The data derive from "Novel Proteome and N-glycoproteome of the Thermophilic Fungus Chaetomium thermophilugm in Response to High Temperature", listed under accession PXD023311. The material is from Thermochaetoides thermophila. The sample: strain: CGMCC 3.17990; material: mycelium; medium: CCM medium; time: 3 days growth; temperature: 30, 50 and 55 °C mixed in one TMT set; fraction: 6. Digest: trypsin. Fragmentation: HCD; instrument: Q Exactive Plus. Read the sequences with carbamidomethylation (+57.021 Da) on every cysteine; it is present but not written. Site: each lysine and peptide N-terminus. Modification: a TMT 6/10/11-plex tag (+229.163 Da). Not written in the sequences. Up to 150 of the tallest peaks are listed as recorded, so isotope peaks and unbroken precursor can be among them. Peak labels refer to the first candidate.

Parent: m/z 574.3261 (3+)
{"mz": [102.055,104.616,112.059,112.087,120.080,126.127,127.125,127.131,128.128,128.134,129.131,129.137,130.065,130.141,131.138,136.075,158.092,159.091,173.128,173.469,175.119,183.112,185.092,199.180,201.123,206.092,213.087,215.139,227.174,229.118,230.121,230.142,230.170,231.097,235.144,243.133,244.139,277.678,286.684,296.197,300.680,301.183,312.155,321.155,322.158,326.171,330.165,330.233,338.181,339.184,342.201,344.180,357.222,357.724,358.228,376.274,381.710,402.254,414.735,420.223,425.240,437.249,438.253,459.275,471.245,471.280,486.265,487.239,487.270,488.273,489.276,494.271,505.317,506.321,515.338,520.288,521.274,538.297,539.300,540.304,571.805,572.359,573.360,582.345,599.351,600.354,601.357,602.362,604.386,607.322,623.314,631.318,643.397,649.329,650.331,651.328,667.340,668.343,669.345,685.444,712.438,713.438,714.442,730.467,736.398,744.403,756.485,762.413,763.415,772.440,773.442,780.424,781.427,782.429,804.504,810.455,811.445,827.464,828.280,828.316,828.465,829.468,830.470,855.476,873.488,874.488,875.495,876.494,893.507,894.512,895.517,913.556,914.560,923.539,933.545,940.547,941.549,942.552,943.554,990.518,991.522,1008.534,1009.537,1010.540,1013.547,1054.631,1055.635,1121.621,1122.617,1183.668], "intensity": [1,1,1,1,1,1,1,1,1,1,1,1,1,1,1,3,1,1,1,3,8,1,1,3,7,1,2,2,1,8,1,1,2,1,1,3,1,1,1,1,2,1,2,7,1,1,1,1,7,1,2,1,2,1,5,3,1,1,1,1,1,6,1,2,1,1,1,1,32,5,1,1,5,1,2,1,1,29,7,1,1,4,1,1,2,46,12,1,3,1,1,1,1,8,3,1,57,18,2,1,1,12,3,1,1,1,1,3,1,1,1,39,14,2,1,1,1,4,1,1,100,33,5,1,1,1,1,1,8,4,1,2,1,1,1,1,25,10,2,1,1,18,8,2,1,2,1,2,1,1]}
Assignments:
175.119,y1 +R
338.181,y2 +Y
437.249,y3 +V
538.297,y4 +T
667.340,y5 +E
780.424,y6 +I
893.507,y7 +I
1008.534,y8 +D
1121.621,y9 +I
358.228,b1 +Q
487.270,b2 +E
600.354,b3 +L
713.438,b4 +I
828.465,b5 +D
941.549,b6 +I
1054.631,b7 +I
1183.668,b8 +E
158.092,y1-NH3
321.155,y2-NH3
420.223,y3-NH3
520.288,y4-H2O
521.274,y4-NH3
649.329,y5-H2O
762.413,y6-H2O
381.710,y6-H2O++
875.495,y7-H2O
990.518,y8-H2O
582.345,b3-H2O
810.455,b5-H2O
811.445,b5-NH3
923.539,b6-H2O
330.233,a1
459.275,a2
572.359,a3
685.444,a4
913.556,a6
173.128,internal-TV-CO
183.112,internal-TV-H2O
199.180,internal-LI-CO
201.123,internal-TV
213.087,internal-ET-H2O
215.139,internal-EL-CO
227.174,internal-LI
229.118,internal-ID
231.097,internal-ET
243.133,internal-EL
312.155,internal-ETV-H2O
326.171,internal-IET-H2O
330.165,internal-ETV
342.201,internal-LID
344.180,internal-IET
471.245,internal-ELID
102.055,Imm-E
112.087,Imm-R-NH3
136.075,Imm-Y
230.170,tag ion
126.127,reporter ion
127.125,reporter ion
127.131,reporter ion
128.128,reporter ion
128.134,reporter ion
129.131,reporter ion
129.137,reporter ion
130.141,reporter ion
131.138,reporter ion
230.121,internal-ID iso1
322.158,y2-NH3 iso1
339.184,y2 iso1
438.253,y3 iso1
488.273,b2 iso1
489.276,b2 iso2
539.300,y4 iso1
540.304,y4 iso2
573.360,a3 iso1
601.357,b3 iso1
602.362,b3 iso2
650.331,y5-H2O iso1
668.343,y5 iso1
669.345,y5 iso2
714.442,b4 iso1
763.415,y6-H2O iso1
781.427,y6 iso1
782.429,y6 iso2
829.468,b5 iso1
830.470,b5 iso2
876.494,y7-H2O iso1
894.512,y7 iso1
895.517,y7 iso2
914.560,a6 iso1
942.552,b6 iso1
943.554,b6 iso2
991.522,y8-H2O iso1
1009.537,y8 iso1
1010.540,y8 iso2
1055.635,b7 iso1
1122.617,y9 iso1
Match: QELIDIIETVYR
Conf.: 99%
Formula: C75[13C]4H130N17[15N]O24; Intensity explained: 91%; Bond coverage: 11 of 11; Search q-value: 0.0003; Organism: Chaetomium thermophilum; Measured neutral mass: 1719.956 Da; Order taken from the database: none
Looks chimeric with: ATIQETWTAMESLVEK/4 at m/z 574.56, with y1 376.274, b2 402.254, y2 505.317, b3 515.338, y3 604.386, b4 643.397, b5 772.440, y5 804.504, b6 873.488, y6 933.545